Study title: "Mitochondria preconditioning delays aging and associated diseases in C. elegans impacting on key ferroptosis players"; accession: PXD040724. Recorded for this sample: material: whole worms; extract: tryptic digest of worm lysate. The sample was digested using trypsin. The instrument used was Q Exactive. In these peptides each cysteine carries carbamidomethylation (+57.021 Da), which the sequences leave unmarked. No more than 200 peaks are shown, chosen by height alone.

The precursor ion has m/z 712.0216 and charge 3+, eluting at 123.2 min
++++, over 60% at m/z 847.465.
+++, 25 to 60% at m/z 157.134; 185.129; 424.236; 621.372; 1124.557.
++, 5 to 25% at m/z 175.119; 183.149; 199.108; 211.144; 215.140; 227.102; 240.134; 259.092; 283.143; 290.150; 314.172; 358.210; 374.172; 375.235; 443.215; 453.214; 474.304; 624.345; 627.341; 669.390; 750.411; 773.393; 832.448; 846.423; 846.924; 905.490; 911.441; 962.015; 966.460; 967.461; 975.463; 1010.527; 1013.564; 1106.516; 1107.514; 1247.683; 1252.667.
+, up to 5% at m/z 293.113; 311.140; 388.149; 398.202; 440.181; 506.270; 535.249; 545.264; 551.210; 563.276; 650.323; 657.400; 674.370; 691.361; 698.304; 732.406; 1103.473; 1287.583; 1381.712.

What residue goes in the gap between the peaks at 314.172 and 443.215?
A difference of 129.043 is observed; it matches glutamate (E), residue mass 129.043.

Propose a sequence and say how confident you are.
ALEEFYEKNYPEFVSLR, 0.99

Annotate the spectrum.
157.13 is a2, 175.12 is y1, 185.13 is b2, 199.11 is internal PE-CO, 227.10 is internal PE, 259.09 is internal EE, 283.14 is internal FY-CO, 293.11 is internal YE, 311.14 is internal FY, 314.17 is b3, 358.21 is y3-NH3, 374.17 is internal PEF, 375.24 is y3, 424.24 is y7(2+), 440.18 is internal EFY, 443.22 is b4, 474.30 is y4, 535.25 is internal YEKN, 621.37 is y5, 691.36 is y11(2+), 732.41 is y6-H2O, 750.41 is y6, 846.42 is y13(2+), 846.92 is y13(2+) 13C, 847.47 is y7, 966.46 is y15-H2O(2+), 975.46 is y15(2+), 1010.53 is y8, 1106.52 is b9-H2O, 1107.51 is b9-NH3, 1124.56 is y9, 1252.67 is y10, 1287.58 is b10, 1381.71 is y11